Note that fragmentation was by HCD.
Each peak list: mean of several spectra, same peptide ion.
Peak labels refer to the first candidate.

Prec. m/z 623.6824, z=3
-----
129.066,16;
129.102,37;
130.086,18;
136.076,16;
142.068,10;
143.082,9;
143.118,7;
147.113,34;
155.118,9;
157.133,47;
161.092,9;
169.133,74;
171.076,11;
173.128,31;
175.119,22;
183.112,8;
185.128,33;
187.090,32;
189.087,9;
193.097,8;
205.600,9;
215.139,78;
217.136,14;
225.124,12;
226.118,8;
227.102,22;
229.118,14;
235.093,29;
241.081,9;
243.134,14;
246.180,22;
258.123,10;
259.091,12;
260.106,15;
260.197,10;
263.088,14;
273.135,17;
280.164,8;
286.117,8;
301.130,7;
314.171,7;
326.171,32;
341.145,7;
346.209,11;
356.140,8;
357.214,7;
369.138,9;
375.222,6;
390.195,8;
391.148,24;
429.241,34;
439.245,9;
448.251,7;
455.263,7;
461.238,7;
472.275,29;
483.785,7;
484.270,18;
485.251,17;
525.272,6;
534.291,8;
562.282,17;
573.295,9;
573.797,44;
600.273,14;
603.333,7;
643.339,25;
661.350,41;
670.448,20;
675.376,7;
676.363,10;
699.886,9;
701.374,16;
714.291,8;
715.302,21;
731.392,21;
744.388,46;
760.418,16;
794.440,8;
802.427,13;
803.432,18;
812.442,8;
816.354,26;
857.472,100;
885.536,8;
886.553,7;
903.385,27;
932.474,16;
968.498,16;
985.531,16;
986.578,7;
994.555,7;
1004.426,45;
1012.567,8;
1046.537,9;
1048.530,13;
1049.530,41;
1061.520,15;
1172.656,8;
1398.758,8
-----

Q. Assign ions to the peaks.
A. y8 (857.472), y6 (661.350), y1-H2O (129.102), y8^2 (429.241), y1 (147.113), y6-H2O (643.339), y1-NH3 (130.086), y5 (562.282), y7 (760.418), y3 (346.209), a2 (189.087), b7-H2O (794.440), b9 (1012.567), b8-H2O^2 (448.251), b9-H2O (994.555), y4 (461.238), b4-H2O (455.263)

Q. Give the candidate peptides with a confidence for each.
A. ESKKPEITVPVVTDAQK (prob. 0.99)

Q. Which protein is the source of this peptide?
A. Protease 3 (ptrA, P05458), residues 259 to 275.

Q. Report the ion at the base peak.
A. The annotation at m/z 857.472 is y8, which stands for the last 8 residues (PVVTDAQK), charge 1+.

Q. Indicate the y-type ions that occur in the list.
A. y1, y3, y4, y5, y6, y7 and y8.